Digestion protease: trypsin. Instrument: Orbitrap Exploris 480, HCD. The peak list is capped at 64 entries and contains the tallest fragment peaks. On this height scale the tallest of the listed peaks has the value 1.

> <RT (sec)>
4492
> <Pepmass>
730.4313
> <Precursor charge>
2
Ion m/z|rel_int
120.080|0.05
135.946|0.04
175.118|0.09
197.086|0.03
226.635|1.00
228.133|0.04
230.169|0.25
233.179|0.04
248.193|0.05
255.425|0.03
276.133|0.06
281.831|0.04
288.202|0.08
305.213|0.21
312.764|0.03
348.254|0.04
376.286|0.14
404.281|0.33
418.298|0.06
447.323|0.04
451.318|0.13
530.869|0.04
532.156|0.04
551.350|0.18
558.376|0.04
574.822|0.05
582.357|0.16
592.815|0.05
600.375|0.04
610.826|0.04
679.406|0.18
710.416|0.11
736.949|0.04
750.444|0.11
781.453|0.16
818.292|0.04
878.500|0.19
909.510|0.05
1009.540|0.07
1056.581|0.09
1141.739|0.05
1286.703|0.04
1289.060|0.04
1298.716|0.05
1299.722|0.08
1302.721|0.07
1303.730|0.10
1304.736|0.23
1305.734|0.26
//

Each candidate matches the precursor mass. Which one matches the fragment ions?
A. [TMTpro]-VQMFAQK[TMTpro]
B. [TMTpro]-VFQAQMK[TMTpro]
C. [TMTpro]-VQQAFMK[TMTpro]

B

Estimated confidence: 99%
Peak identities:
404.281,b1
305.213,whole tag
878.500,b5
551.350,b2
679.406,b3
582.357,y2
781.453,y4
376.286,a1
451.318,y1
710.416,y3
750.444,b4
1056.581,y6
1009.540,b6
909.510,y5
120.080,immonium F